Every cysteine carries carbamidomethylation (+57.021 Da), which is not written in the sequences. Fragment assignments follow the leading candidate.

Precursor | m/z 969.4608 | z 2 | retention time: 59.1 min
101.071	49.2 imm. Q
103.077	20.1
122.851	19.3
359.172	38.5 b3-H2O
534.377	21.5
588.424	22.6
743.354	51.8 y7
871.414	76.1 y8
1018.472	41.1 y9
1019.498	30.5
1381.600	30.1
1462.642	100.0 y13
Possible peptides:
#1 FTQVSDELFQGGPNWGR - probable
Modifications: none
Molecular formula: C87H124N24O27
Mass error: +0.1 ppm
Explained intensity: 71%
Bonds covered: 4 of 16
Protein: Bcl-2-like protein 2 (BCL2L2, Q92843)
Location: 79-95

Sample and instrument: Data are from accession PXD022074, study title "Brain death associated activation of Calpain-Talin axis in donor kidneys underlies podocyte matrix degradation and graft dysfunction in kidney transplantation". Sample species: Homo sapiens. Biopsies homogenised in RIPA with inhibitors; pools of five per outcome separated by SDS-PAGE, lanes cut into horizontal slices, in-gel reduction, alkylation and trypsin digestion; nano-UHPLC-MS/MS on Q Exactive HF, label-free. Experimental condition: run type: fraction series; material: kidney cortex biopsy, pooled; fraction: gel slice 21. The peptides come from proteins digested with trypsin. Measurements were performed with Q Exactive HF as the instrument.